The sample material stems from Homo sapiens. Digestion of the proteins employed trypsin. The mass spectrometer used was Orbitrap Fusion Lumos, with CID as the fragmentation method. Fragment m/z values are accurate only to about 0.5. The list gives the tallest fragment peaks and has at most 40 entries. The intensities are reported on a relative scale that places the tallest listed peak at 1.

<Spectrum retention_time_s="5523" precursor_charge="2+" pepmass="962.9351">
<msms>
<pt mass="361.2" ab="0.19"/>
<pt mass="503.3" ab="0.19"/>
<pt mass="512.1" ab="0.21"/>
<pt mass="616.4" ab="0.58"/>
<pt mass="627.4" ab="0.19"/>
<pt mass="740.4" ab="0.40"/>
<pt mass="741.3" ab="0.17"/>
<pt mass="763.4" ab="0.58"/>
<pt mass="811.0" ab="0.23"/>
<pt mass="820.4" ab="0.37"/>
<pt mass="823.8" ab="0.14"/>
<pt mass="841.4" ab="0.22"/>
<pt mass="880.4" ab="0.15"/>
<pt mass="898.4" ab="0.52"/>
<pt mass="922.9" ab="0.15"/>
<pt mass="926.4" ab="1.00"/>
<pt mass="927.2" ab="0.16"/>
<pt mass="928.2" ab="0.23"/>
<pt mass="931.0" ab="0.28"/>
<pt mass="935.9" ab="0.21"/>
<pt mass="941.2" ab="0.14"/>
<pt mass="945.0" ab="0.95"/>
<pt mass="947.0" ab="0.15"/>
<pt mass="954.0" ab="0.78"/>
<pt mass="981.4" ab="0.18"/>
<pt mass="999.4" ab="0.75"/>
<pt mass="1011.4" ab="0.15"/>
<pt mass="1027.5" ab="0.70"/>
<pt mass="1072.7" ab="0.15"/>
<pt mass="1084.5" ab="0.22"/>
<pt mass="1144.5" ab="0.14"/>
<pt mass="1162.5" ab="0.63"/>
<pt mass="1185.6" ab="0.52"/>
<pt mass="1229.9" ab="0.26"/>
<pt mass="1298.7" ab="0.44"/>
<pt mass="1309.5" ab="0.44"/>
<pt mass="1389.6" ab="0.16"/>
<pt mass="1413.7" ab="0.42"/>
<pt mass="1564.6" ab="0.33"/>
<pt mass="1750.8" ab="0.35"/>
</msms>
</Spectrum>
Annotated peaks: 361.2 = y2 | 512.1 = y3 | 627.4 = y4 | 740.4 = y5 | 841.4 = y6 | 898.4 = y7 | 999.4 = y8 | 1162.5 = y9 | 1309.5 = y10 | 503.3 = b3 | 616.4 = b4 | 763.4 = b5 | 926.4 = b6 | 1027.5 = b7 | 1084.5 = b8 | 1185.6 = b9 | 1298.7 = b10 | 1413.7 = b11 | 1564.6 = b12 | 1750.8 = b13 | 880.4 = y7-H2O | 981.4 = y8-H2O | 1144.5 = y9-H2O | 811.0 = y13-H2O 2+ | 954.0 = parent-H2O 2+ | 741.3 = y5 13C
Sequence: [+229.1629]-GTDIM[+15.9949]YTGTLDC[+47.9847]WR 90%
PTMs: a TMT 6/10/11-plex tag on the N-terminus, oxidation on M5 and trioxidation on C12 | Molecular formula: C78[13C]4H126N19[15N]O29S2 | Intensity explained: 75% | Bond coverage: 11 of 13 | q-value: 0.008 | Species: Homo sapiens | Precursor neutral mass: 1923.856 Da